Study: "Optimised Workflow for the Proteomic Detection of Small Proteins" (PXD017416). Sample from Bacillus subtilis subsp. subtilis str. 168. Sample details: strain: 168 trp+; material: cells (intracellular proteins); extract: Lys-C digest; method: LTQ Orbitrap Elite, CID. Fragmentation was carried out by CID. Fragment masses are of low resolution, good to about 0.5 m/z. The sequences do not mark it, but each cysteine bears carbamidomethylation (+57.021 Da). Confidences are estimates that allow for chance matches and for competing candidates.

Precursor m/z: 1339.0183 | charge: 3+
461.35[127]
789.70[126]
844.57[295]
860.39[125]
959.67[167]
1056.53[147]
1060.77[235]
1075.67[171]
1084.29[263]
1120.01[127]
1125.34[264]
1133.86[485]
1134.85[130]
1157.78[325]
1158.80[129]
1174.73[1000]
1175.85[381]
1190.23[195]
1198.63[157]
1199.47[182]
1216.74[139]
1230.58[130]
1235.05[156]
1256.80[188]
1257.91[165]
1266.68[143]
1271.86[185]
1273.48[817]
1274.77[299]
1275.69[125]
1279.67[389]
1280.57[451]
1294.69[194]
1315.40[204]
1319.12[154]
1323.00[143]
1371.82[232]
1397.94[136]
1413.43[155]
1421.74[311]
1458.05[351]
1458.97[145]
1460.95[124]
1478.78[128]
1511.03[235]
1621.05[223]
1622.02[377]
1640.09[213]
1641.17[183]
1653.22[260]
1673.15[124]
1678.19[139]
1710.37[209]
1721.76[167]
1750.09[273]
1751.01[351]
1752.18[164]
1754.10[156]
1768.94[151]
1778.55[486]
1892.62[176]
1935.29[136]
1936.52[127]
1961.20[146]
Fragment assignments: y4 at 461.35 | y8 at 844.57 | y9 at 959.67 | y10 at 1060.77 | y11 at 1174.73 | y14 at 1458.05 | y15 at 1621.05 | y16 at 1750.09 | y30++ at 1653.22 | y35+++ at 1216.74 | b14 at 1266.68 | b15 at 1397.94 | b17 at 1640.09 | b18 at 1754.10 | b22++ at 1084.29 | b23++ at 1133.86 | b25++ at 1279.67 | b27++ at 1371.82 | b32++ at 1622.02 | b34++ at 1721.76 | b38++ at 1935.29 | y11-NH3 at 1157.78 | y12-NH3 at 1256.80 | b16 or y27++ at 1511.03 | y11-NH3 13C at 1158.80 | y11 13C at 1175.85 | y12-NH3 13C at 1257.91 | y14 13C at 1458.97 | b17 13C at 1641.17 | y16 13C at 1751.01
Peptide: VIGVGGGGNNAVNR[Deamidated]MIENEVQGVEYIAVNTDAQALNLSK
Certainty: very low
Alternatives: VIGVGGGGNNAVNRMIEN[Deamidated]EVQGVEYIAVNTDAQALNLSK (very low); VIGVGGGGNNAVNRMIENEVQ[Deamidated]GVEYIAVNTDAQALNLSK (very low); VIGVGGGGNN[Deamidated]AVNRMIENEVQGVEYIAVNTDAQALNLSK (very low)
The doubt is over which residue is modified.
Observed mass: 4014.033 Da